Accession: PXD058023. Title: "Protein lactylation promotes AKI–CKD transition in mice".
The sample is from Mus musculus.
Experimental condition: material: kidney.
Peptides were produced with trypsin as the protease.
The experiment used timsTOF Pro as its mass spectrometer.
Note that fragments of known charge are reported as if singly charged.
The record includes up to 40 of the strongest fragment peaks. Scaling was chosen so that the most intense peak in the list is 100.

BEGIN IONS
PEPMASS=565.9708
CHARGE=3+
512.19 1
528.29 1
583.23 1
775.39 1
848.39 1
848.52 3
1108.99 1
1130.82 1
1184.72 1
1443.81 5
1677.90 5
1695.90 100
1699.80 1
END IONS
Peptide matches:
#1 DHC[+57.0215]VAHKLFK[+86.0368]NLK, probability 0.35
Precursor neutral mass: 1694.891 Da
Ions assigned: 848.52 is y6, 1184.72 is y9, 1443.81 is y11, 512.19 is b4, 583.23 is b5, 848.39 is b7, 775.39 is b12++, 1695.90 is p